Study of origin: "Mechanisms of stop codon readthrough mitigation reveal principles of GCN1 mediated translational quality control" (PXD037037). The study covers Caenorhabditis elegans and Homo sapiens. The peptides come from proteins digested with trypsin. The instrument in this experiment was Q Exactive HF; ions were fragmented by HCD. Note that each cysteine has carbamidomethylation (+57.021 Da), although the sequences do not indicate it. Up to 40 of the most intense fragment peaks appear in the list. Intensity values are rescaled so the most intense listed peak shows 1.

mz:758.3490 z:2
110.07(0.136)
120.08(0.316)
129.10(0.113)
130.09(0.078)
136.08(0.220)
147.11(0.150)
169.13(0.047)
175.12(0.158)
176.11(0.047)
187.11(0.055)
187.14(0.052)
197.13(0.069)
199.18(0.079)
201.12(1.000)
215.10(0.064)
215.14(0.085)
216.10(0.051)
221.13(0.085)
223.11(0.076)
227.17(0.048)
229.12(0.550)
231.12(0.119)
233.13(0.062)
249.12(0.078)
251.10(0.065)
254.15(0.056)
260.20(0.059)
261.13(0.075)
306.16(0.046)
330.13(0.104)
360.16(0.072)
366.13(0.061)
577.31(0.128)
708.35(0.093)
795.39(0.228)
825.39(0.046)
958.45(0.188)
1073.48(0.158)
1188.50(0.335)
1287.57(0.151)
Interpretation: DIVDDYSMGTLMR
Confidence in the match: 99%
PTMs: none | Elemental formula: C63H102N16O23S2 | Precursor error: +5.9 ppm | Explained intensity: 69% | Bonds covered: 9 of 12 | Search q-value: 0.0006 | Organism: Caenorhabditis elegans | Observed mass: 1514.683 Da | Residues whose order the peaks leave open: D1-I2, G9-L11
Assigned peaks:
Y immonium	136.08
y1	175.12
internal VD-CO	187.11
internal TL-CO	187.14
internal TL-H2O	197.13
a2	201.12
internal VD	215.10
internal TL	215.14
internal YS-CO	223.11
b2	229.12
internal YS	251.10
y2	306.16
internal VDD	330.13
internal DYS	366.13
y5	577.31
y6	708.35
y7	795.39
y8	958.45
y9	1073.48
y10	1188.50
y11	1287.57